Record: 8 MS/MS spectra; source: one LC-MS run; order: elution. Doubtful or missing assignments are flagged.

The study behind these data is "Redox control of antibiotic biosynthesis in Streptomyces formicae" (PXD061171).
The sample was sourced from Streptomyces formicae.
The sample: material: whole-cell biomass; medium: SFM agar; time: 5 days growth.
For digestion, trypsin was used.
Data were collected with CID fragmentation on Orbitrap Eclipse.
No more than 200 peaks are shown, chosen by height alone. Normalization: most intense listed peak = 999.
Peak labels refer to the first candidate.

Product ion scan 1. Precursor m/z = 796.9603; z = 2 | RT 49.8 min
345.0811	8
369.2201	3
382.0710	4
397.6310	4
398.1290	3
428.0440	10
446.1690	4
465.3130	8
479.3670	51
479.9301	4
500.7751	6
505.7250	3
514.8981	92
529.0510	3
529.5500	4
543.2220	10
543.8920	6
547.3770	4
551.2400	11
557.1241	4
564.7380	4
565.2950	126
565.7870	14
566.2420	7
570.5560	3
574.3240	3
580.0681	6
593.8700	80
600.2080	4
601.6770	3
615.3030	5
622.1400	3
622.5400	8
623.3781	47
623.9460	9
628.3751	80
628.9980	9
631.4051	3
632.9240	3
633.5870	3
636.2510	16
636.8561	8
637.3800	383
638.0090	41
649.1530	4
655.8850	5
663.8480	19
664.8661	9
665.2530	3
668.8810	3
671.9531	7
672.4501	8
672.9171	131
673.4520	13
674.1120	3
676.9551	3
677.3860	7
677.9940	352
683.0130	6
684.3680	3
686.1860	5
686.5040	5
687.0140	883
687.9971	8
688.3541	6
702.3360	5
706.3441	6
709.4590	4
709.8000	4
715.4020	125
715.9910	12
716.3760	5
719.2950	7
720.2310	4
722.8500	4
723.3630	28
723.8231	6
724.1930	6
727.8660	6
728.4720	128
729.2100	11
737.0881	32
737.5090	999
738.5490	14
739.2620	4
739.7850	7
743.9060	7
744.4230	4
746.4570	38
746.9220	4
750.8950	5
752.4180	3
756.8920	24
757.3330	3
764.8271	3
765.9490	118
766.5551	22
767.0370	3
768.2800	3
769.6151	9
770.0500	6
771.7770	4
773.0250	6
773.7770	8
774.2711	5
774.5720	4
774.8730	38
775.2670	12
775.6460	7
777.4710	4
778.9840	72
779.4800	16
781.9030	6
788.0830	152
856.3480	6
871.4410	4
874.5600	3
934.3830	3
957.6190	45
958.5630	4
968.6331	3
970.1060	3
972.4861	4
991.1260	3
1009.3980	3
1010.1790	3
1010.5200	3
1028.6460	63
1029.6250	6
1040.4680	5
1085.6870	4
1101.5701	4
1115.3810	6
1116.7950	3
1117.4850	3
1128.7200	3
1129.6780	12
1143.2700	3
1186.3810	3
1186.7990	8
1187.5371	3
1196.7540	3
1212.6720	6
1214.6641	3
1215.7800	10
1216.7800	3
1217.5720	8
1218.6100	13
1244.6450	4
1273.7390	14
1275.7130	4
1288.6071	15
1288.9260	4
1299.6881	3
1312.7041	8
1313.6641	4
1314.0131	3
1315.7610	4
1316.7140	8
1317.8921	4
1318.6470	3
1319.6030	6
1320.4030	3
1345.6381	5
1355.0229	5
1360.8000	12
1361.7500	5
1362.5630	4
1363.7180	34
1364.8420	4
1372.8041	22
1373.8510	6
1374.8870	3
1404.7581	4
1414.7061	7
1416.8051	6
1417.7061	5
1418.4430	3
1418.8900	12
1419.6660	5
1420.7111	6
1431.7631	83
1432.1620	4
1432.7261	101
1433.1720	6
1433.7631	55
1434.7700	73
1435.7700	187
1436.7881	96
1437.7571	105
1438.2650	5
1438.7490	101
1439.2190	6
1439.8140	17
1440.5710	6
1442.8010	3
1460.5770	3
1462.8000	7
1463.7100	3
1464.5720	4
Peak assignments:
- b1, 737.5090
- b7^2, 637.3800
- y6, 565.2950
- b6^2, 593.8700
- b7-H2O^2, 628.3751
- b4, 1028.6460
- b3, 957.6190
- a2, 766.5551
- b8, 1372.8041
- b7, 1273.7390
- b5, 1129.6780
Rank 1: [TMTpro]-K[TMTpro]GYATGSVTT, high, 99%
Error: -0.4 ppm
Share of listed intensity explained: 31%
Protein: Alkaline phosphatase (KY5_4199c, A0A291QCJ4)
Termini: one end was not made by the enzyme

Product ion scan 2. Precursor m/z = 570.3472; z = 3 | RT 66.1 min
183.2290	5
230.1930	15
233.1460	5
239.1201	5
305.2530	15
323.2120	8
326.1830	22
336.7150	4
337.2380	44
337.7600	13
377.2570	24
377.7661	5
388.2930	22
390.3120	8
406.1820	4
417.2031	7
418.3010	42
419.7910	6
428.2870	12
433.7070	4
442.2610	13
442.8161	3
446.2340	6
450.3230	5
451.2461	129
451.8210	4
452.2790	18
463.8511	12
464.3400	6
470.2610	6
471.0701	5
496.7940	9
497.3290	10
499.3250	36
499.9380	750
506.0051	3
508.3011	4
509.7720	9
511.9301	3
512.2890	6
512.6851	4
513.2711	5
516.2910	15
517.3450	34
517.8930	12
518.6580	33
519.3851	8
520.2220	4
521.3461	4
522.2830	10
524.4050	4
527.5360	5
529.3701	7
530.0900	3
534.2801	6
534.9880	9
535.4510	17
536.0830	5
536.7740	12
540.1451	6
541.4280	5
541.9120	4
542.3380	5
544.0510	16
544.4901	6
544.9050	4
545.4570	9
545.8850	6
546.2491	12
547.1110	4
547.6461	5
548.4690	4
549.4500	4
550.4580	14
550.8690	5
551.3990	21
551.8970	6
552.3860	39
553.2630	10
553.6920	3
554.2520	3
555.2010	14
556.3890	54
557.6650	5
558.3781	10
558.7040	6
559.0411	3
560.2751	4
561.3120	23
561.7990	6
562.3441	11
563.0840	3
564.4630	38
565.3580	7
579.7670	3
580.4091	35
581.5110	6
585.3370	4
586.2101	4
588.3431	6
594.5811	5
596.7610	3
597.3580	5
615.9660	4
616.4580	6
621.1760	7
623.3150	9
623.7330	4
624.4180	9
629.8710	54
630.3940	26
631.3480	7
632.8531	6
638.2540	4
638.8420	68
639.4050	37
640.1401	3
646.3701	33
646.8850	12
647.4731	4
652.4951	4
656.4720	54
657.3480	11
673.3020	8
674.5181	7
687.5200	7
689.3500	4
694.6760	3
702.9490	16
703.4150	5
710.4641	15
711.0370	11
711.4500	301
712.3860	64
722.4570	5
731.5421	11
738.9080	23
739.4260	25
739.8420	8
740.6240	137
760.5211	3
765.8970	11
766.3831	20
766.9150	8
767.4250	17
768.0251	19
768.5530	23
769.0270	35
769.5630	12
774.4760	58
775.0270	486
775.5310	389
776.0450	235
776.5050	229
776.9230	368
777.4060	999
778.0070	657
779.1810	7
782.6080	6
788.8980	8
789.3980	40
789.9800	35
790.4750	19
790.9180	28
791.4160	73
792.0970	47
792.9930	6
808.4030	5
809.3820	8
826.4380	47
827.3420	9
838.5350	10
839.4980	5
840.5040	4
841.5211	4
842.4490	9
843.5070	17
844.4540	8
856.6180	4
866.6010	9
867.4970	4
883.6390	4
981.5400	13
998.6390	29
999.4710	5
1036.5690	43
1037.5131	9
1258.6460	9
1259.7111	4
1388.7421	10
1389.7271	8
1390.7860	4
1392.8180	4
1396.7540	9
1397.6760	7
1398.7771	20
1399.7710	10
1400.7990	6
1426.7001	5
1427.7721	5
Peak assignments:
- b8^2, 629.8710
- y4, 826.4380
- b3^2, 337.2380
- y6, 1036.5690
- b1, 418.3010
- y8^2, 646.3701
- b6, 998.6390
- b4-NH3^2, 377.2570
- y2-H2O, 562.3441
- b5-NH3, 866.6010
- y6-H2O^2, 509.7720
- a1, 390.3120
- b7^2, 565.3580
- y5^2, 470.2610
- y7-NH3^2, 588.3431
Rank 1: [TMTpro]-IVRPIDMEK[TMTpro], medium, 80%

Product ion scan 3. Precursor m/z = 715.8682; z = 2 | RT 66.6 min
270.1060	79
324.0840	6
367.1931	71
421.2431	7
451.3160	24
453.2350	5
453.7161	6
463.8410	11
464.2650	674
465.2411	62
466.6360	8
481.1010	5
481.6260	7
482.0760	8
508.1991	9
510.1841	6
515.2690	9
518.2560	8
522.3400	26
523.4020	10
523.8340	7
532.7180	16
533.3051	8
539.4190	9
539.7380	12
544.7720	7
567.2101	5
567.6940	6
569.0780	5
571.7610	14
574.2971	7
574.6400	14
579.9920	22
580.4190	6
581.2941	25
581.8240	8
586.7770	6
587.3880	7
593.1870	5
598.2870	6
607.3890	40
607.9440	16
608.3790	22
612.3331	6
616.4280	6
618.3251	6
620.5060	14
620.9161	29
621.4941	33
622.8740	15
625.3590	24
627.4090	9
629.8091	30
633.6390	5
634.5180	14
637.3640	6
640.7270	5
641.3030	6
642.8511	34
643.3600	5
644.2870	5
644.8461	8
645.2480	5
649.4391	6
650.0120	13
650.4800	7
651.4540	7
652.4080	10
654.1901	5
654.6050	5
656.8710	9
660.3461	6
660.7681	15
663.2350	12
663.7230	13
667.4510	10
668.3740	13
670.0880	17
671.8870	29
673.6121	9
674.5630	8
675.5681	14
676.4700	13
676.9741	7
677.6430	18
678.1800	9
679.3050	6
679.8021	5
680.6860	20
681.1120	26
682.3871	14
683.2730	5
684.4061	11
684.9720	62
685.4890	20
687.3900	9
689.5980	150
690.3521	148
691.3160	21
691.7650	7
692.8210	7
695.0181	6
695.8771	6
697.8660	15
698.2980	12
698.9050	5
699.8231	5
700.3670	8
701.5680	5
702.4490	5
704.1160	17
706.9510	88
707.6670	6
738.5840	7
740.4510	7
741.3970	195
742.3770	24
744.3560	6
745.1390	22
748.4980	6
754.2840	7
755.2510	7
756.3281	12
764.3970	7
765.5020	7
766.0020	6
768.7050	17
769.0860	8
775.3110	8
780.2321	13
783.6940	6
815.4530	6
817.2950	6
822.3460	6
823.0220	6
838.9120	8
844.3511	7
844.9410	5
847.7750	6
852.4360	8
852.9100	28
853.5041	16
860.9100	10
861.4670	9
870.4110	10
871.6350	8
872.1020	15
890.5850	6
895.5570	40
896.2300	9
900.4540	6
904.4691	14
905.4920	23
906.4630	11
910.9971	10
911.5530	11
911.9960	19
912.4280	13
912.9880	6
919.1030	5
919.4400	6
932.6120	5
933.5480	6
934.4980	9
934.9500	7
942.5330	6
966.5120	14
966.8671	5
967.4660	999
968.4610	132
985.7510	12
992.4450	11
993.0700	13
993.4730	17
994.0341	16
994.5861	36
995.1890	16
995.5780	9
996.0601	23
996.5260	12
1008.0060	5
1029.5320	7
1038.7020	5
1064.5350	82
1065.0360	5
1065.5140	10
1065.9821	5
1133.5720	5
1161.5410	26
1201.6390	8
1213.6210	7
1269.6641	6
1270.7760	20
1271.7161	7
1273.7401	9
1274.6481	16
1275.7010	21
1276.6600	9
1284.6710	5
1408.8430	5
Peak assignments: no assignments
Rank 1: unknown

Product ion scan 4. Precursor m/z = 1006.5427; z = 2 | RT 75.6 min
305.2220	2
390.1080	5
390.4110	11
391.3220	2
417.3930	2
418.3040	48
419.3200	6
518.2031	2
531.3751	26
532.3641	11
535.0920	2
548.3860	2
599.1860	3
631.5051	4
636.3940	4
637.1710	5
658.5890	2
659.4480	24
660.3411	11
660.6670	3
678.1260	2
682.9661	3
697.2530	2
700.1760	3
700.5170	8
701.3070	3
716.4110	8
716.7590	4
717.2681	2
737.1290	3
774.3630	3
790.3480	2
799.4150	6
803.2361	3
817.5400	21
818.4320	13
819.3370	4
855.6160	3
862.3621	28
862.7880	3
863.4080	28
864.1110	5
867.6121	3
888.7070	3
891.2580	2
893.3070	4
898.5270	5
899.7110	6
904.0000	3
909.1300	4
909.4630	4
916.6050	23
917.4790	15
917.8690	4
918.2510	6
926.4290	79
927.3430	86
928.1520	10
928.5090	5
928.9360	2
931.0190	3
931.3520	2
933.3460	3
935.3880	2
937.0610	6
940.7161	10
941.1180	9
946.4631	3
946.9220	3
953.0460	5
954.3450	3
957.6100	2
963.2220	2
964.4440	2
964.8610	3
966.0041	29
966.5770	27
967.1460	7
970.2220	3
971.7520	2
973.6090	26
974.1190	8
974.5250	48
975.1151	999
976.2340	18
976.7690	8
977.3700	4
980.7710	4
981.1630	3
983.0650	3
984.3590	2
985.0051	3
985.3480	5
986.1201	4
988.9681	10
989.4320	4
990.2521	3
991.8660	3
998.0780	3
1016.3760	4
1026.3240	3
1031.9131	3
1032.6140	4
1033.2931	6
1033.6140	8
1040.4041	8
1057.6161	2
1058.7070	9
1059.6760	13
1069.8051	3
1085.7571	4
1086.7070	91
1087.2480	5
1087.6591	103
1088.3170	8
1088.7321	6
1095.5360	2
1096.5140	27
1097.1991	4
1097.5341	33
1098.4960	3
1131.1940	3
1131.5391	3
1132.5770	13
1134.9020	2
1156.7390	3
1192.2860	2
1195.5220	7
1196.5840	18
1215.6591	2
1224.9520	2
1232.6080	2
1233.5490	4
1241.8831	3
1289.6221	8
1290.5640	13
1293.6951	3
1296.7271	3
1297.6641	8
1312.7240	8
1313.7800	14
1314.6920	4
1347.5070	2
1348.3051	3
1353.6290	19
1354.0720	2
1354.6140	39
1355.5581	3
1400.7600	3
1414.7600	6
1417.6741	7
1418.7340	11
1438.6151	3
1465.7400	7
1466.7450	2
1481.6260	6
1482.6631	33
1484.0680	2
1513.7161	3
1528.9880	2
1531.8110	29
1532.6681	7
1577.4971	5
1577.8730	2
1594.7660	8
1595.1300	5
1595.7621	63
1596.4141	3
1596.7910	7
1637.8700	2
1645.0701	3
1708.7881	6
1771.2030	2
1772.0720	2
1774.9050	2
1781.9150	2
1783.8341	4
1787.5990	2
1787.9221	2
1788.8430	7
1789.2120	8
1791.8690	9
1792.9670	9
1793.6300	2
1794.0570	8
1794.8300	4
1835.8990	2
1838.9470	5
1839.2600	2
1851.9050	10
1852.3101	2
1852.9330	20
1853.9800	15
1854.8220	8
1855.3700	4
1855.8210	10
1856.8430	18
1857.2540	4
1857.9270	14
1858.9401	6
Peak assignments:
- b8, 1086.7070
- y8, 926.4290
- b1, 418.3040
- y10 iso1, 1097.5341
- y10, 1096.5140
- b2, 531.3751
- b7, 973.6090
- b3, 659.4480
- b6, 916.6050
- b5, 817.5400
- y13, 1353.6290
- a8, 1058.7070
- y15, 1594.7660
- precursor-NH3^2, 998.0780
- tag ion, 305.2220
Rank 1: [TMTpro]-ILQGTVGIPETGGM[Oxidation]YR, fairly high, 85%
Error: -1.2 ppm
Share of listed intensity explained: 15%
Protein: Uncharacterized protein (KY5_6639c, A0A291QJF8)

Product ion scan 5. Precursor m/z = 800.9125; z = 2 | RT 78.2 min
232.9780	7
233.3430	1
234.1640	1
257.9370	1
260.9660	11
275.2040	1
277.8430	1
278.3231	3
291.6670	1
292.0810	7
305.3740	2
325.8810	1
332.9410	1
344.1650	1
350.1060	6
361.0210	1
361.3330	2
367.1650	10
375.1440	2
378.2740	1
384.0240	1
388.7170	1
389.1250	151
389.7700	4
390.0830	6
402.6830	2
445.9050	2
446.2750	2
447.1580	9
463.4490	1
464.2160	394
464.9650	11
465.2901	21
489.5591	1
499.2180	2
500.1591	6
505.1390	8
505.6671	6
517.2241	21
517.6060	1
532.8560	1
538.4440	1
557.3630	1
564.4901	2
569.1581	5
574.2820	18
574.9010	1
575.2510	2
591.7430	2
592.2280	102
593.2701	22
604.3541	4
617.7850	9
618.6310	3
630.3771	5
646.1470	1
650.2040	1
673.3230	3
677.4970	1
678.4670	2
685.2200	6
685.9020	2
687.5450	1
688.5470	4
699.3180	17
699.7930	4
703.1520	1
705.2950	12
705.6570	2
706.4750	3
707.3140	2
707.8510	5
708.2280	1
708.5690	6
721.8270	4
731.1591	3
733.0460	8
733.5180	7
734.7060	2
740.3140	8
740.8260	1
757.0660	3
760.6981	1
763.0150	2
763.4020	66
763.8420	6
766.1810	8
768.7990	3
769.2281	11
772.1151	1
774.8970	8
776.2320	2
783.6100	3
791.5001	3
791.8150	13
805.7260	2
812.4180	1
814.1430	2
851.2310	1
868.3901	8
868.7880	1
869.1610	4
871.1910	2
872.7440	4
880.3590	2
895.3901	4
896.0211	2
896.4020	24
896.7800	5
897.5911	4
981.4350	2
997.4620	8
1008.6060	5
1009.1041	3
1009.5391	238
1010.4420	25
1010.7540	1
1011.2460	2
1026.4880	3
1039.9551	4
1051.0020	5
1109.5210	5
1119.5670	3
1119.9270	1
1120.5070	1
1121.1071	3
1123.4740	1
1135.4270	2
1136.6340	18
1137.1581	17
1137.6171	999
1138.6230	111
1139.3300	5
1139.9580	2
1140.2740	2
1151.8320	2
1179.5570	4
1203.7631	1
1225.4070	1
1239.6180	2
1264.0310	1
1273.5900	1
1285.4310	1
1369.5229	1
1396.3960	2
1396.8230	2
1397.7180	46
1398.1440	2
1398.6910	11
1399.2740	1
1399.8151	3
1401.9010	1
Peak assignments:
- b7, 1137.6171
- y4, 464.2160
- b6, 1009.5391
- b7 iso1, 1138.6230
- b9, 1397.7180
- y3, 367.1650
- y8, 997.4620
- y7, 868.3901
- b3, 604.3541
- b7-H2O, 1119.5670
- y5-NH3, 575.2510
Rank 1: [TMTpro]-ALDEYIQPYQG, low, 55%

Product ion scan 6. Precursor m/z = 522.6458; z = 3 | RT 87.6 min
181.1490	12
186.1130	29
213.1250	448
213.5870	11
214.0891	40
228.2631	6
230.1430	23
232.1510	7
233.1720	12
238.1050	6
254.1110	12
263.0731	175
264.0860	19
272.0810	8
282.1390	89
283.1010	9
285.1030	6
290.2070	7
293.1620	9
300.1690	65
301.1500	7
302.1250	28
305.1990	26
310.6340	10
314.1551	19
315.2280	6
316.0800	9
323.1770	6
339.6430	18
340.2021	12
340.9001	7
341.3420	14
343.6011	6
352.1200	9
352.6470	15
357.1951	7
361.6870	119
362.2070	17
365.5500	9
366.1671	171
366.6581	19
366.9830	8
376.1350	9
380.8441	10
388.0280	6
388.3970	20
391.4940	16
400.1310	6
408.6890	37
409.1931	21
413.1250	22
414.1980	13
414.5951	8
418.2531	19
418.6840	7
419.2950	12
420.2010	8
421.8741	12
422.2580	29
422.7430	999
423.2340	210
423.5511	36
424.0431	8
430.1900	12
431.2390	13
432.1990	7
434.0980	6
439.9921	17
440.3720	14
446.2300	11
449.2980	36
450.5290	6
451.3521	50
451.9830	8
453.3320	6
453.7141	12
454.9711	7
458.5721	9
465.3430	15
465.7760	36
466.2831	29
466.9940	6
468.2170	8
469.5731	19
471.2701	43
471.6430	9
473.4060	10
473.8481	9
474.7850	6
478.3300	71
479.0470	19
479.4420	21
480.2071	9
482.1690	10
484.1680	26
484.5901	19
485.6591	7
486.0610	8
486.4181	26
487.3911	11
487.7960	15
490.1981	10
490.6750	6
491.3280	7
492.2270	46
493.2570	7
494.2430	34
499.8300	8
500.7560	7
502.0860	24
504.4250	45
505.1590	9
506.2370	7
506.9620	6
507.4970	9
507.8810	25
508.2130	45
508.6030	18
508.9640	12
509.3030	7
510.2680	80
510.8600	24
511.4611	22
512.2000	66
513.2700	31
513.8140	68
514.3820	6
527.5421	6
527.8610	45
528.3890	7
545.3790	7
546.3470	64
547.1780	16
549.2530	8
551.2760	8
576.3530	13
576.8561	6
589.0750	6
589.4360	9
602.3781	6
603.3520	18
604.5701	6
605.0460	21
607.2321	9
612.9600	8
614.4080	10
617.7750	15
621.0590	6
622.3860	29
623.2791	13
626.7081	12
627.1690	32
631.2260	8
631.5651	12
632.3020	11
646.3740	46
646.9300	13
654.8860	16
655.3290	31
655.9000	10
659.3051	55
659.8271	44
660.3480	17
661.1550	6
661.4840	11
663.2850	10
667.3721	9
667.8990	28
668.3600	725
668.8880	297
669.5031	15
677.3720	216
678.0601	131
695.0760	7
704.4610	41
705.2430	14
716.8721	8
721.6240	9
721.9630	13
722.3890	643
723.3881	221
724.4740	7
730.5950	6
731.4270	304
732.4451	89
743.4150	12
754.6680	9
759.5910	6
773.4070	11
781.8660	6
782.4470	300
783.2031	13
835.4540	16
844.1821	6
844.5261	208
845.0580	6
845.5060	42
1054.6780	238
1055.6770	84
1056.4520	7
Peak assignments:
- y7, 722.3890
- y2, 213.1250
- b5, 731.4270
- b8, 1054.6780
- y7 iso1, 723.3881
- b6, 844.5261
- b8 iso1, 1055.6770
- b3, 546.3470
- y5-H2O, 494.2430
- b4, 603.3520
Rank 1: [TMTpro]-AGIGQLPIPTTPP, medium, 70%

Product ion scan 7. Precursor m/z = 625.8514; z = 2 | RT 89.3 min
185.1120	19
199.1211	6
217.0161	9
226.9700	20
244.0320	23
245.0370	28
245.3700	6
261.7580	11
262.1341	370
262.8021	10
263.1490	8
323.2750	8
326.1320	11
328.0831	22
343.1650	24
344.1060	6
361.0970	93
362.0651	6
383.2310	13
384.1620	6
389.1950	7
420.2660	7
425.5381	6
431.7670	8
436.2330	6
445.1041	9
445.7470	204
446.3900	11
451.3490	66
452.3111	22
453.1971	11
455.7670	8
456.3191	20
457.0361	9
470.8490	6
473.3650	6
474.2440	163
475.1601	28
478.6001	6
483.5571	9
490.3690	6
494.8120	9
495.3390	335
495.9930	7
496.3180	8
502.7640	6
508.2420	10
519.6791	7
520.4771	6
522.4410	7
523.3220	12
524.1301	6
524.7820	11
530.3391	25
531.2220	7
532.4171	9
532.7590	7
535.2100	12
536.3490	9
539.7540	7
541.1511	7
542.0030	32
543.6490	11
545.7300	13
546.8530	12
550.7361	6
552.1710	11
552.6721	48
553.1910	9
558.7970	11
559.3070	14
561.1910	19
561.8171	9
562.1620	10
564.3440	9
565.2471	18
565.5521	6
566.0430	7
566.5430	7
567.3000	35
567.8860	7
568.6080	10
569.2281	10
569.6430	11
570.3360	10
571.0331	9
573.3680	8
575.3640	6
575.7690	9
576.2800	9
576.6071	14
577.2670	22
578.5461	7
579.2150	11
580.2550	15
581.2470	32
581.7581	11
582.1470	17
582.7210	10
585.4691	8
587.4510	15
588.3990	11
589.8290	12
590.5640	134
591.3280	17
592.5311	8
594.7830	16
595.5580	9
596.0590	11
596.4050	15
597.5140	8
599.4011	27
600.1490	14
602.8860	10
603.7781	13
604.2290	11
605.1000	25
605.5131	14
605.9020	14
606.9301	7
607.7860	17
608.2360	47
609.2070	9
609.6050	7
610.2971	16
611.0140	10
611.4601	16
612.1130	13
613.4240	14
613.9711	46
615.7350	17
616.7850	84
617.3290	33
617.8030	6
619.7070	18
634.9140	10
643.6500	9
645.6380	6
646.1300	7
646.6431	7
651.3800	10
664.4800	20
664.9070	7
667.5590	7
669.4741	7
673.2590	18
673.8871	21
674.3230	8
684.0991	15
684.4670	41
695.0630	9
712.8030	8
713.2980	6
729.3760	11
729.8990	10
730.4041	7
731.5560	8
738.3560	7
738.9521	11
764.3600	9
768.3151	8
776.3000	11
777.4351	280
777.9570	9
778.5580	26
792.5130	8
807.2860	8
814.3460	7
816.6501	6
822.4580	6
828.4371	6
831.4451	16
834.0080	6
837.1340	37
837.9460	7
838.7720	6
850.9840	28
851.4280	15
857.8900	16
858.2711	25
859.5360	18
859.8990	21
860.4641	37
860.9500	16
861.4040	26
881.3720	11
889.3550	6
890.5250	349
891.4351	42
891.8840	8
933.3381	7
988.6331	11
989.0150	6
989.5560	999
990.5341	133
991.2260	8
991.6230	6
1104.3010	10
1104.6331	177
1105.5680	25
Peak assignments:
- b6, 989.5560
- b5, 890.5250
- b4, 777.4351
- b7, 1104.6331
- y4, 474.2440
- b2, 567.3000
- precursor-NH3^2, 617.3290
- y3-H2O, 343.1650
- y7, 831.4451
Rank 1: [TMTpro]-DFPILVDQ, high, 99%
Error: +0.3 ppm
Share of listed intensity explained: 36%
Protein: Formaldehyde dehydrogenase MscR, NAD/mycothiol-dependent / S-nitrosomycothiol reductase MscR (KY5_1139, A0A291Q3T2)
Termini: one end was not made by the enzyme

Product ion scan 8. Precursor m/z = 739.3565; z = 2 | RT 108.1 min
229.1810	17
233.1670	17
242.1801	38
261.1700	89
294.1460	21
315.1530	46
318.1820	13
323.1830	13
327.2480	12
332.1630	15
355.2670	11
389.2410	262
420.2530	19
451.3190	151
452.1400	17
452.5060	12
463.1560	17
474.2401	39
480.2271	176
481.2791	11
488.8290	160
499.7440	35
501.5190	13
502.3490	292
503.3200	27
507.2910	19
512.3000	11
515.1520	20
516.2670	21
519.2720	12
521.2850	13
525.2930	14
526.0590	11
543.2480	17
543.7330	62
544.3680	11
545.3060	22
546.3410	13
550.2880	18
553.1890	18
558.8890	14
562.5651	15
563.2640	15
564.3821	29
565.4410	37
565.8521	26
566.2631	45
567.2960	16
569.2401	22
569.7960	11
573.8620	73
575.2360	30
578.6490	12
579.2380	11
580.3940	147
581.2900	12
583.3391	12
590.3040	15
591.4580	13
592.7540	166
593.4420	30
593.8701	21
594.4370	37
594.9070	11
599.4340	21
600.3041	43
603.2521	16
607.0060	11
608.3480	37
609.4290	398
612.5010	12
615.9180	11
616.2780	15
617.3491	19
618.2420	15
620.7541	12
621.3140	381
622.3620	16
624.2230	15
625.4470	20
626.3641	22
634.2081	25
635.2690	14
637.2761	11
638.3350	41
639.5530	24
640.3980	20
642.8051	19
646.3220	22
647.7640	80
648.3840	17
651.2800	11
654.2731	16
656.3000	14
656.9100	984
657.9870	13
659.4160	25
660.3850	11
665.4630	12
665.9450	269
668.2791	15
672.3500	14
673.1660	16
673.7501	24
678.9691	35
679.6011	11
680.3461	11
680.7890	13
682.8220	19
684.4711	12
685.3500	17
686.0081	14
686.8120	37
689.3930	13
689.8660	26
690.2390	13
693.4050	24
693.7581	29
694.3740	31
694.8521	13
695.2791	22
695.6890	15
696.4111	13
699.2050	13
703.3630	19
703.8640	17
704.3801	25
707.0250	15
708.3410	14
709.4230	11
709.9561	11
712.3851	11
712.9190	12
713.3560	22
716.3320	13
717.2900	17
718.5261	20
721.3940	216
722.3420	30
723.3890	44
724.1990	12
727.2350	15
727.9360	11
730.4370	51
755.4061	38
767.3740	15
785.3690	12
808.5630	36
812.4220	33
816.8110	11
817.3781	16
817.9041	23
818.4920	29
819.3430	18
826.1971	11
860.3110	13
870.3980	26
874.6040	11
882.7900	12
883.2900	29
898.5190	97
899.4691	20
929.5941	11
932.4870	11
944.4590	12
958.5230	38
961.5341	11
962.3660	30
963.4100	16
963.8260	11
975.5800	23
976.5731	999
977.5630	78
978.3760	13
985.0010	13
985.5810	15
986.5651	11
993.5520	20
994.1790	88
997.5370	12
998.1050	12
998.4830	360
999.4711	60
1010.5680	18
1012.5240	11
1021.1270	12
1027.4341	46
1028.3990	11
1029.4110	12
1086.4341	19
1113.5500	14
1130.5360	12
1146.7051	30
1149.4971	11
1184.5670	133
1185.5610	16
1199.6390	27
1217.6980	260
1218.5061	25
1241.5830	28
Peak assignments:
- b6, 998.4830
- y4, 480.2271
- b7, 1184.5670
- b6 iso1, 999.4711
- b4, 755.4061
- b3, 608.3480
- b5, 812.4220
- b8, 1241.5830
- y7, 870.3980
- y3, 294.1460
- b2, 507.2910
- b1, 420.2530
- b7 iso1, 1185.5610
- b3-H2O, 590.3040
Rank 1: [TMTpro]-DSTFGWWGAF, fairly high, 90%
Error: -1.0 ppm
Share of listed intensity explained: 11%
Protein: Forsythia cell detaching factor protein (KY5_6874c, A0A291QJY9)
Termini: one end was not made by the enzyme